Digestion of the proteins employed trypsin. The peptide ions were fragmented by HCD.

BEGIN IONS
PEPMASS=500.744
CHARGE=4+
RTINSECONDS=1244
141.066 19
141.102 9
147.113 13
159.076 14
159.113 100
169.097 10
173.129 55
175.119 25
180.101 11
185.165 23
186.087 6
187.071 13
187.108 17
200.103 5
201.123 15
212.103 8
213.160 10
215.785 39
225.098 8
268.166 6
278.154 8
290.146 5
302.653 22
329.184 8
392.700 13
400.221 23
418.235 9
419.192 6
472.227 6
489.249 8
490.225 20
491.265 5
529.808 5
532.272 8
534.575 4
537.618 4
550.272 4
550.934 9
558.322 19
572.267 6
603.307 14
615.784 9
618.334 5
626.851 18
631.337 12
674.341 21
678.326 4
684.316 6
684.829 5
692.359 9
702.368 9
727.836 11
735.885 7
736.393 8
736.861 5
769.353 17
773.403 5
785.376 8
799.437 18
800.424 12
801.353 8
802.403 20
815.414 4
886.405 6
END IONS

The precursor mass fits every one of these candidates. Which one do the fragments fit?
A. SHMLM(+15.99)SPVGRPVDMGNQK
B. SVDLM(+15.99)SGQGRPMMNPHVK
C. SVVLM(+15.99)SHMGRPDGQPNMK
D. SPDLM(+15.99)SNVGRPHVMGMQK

Selected: C, SVVLM(+15.99)SHMGRPDGQPNMK. For the b and y ions, the match counts are 2 for A, 2 for B, 12 for C and 2 for D.

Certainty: secure
Fragment annotation:
y1 147.113
y2 278.154
y4 489.249
y8 886.405
y10^2 550.272
y11^2 615.784
y12^2 684.316
y13^2 727.836
y14^2 801.353
y14^3 534.575
y15^3 572.267
b2 187.108
y4-NH3 472.227
y14-CH4SO^2 769.353
b2-H2O 169.097
b3-H2O 268.166
a2 159.113